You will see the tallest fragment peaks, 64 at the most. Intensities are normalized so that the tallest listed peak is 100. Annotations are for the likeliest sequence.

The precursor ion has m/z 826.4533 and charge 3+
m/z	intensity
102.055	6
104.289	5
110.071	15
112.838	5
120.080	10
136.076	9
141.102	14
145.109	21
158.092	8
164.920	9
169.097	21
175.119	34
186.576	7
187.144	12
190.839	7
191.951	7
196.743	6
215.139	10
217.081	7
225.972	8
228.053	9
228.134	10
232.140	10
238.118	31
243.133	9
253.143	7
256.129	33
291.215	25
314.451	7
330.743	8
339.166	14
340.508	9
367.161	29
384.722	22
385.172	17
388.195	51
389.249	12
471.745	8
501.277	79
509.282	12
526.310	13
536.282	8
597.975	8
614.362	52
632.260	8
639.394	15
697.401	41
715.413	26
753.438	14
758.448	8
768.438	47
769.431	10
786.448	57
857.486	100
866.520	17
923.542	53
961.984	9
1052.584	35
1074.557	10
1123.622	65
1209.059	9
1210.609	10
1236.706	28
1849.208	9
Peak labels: 857.486 = b7, 501.277 = b3, 1123.622 = y10, 786.448 = b6, 923.542 = y8, 614.362 = b4, 388.195 = b2, 768.438 = b6-H2O, 697.401 = b5-H2O, 1052.584 = y9, 175.119 = y1, 256.129 = internal PAS, 238.118 = internal PAS-H2O, 1236.706 = y11, 715.413 = b5, 145.109 = intact tag, 169.097 = internal AP, 385.172 = internal PASE, 866.520 = y7, 110.071 = H immonium, 639.394 = y5, 141.102 = internal AP-CO, 753.438 = y6, 526.310 = y4, 187.144 = internal LT-CO, 389.249 = y3, 509.282 = y4-NH3, 228.134 = internal LN, 215.139 = internal LT, 243.133 = internal EI, 758.448 = a6, 158.092 = y1-NH3, 217.081 = internal SE, 102.055 = E immonium
Best match: (+144.10)-QDLLTAAPASEIAEGLNLHTIR (99%)
Modified residues: an iTRAQ 4-plex tag on the N-terminus
Molecular formula: C105[13C]3H181N30[15N]O35
Theoretical neutral mass: 2476.3407 Da
Precursor error: -1.1 ppm
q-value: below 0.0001
Organism: Mus musculus
Neutral mass: 2476.338 Da
Order not fixed by the main ion series: Q1-D2, P8-E11, T20-I21

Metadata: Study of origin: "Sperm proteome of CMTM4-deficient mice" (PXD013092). The sample was sourced from Mus musculus. Recorded for this sample: material: sperm; itraq mix: Cmtm4 knockout and wild type. Protease for the digest: trypsin. What were the spectra measured on? Q Exactive.